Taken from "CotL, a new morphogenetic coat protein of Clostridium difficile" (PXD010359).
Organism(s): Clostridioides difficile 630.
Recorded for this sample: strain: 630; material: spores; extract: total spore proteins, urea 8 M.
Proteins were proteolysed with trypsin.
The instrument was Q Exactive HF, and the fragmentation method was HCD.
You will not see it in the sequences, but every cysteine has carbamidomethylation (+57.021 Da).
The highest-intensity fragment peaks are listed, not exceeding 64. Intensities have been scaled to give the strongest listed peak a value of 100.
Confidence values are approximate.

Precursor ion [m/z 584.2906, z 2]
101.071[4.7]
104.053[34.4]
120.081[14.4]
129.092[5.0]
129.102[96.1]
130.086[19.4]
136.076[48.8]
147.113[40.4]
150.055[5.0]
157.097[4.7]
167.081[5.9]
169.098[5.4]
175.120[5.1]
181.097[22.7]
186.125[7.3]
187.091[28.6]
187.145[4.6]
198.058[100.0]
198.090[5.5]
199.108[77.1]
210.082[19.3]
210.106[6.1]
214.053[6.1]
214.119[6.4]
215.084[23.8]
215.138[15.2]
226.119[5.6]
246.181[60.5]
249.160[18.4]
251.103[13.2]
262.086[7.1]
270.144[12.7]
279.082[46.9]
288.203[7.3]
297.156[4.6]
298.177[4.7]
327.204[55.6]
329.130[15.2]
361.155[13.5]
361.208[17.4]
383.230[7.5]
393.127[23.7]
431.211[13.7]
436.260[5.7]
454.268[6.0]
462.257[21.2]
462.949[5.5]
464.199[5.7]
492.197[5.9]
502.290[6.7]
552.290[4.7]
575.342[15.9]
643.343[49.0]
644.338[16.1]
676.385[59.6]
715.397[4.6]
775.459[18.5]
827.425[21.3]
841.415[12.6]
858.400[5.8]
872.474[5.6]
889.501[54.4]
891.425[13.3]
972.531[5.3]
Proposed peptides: {"M[Oxidation]MNVTLTDVK": "low, 50%", "MM[Oxidation]NVTLTDVK": "low, 45%"}
The site of the modification is ambiguous.
Assignments (best match): 147.11 [y1 +K] | 246.18 [y2 +V] | 361.21 [y3 +D] | 462.26 [y4 +T] | 575.34 [y5 +L] | 676.39 [y6 +T] | 775.46 [y7 +V] | 889.50 [y8 +N] | 279.08 [b2 +M[Oxidation]M] | 393.13 [b3 +N] | 492.20 [b4 +V] | 129.10 [y1-H2O] | 130.09 [y1-NH3] | 872.47 [y8-NH3] | 215.08 [b2-CH4SO] | 329.13 [b3-CH4SO] | 858.40 [b8-CH4SO] | 464.20 [a4] | 552.29 [p-CH4SO 2+] | 431.21 [int(TLTD)] | 104.05 [immonium M]